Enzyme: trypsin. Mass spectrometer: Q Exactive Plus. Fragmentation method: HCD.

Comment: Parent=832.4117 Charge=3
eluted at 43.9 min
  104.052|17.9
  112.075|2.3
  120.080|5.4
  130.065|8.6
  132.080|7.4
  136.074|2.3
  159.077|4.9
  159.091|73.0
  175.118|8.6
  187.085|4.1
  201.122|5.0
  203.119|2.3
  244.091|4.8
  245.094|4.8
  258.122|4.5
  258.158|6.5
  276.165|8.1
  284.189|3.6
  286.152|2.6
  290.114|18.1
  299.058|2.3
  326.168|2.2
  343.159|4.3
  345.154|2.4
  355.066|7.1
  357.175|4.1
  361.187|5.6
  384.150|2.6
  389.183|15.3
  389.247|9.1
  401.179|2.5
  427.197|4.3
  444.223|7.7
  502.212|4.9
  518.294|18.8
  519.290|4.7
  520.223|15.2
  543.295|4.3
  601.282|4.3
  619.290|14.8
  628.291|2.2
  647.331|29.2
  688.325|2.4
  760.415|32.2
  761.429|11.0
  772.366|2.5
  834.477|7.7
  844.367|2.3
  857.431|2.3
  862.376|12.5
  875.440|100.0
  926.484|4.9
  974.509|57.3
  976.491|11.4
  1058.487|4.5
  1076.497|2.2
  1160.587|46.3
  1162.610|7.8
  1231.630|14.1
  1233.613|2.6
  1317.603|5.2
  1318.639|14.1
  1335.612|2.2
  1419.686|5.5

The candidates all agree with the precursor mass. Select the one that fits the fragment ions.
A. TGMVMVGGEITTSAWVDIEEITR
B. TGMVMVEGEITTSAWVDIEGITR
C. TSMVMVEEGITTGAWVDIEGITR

Option A. b and y ions with a match: 20 for A, 8 for B and 3 for C.

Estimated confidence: very high
Fragment annotation: 175.118 is y1, 276.165 is y2, 389.247 is y3, 518.294 is y4, 647.331 is y5, 760.415 is y6, 875.440 is y7, 974.509 is y8, 1160.587 is y9, 1231.630 is y10, 1318.639 is y11, 1419.686 is y12, 159.077 is b2, 290.114 is b3, 389.183 is b4, 520.223 is b5, 619.290 is b6, 862.376 is b9, 1076.497 is b11, 1335.612 is b14, 258.158 is y2-H2O, 857.431 is y7-H2O, 502.212 is b5-H2O, 601.282 is b6-H2O, 844.367 is b9-H2O, 1058.487 is b11-H2O, 1317.603 is b14-H2O, 361.187 is a4, 244.091 is GGE internal, 258.122 is AW internal, 286.152 is WV internal, 343.159 is VGGE internal, 345.154 is SAW internal, 357.175 is GGEI internal, 401.179 is WVD internal, 444.223 is SAWV internal, 104.052 is immonium M, 159.091 is immonium W